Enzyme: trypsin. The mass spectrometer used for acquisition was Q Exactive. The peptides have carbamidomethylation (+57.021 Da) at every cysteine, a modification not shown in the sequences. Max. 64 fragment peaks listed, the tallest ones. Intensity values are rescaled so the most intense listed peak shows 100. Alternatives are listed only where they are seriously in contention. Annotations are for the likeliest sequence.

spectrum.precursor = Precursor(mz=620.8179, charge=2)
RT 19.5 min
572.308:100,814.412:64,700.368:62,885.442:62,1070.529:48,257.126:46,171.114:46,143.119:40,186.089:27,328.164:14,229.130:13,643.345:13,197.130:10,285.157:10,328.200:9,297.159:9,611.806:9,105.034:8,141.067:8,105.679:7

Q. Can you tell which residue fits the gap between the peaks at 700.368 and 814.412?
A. Gap of 114.044 observed, consistent with residue mass 114.043 for asparagine (N).

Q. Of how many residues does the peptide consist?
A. Residue count: 14.

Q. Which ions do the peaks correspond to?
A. y(5)+ at 572.308, y(8)+ at 814.412, y(7)+ at 700.368, y(9)+ at 885.442, y(12)+ at 1070.529, int. AAN at 257.126, b(2)+ at 171.114, a(2)+ at 143.119, int. AN at 186.089, y(6)+ at 643.345, b(4)+ at 285.157, int. PAQ at 297.159

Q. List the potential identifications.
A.
- VAGGAANGAPAQEK (0.99)

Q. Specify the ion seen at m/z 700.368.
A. The peak at m/z 700.368 is y(7)+: the last 7 residues (GAPAQEK), charge 1+.

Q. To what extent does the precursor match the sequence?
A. Calculated m/z 620.8177 implies an error of +0.4 ppm.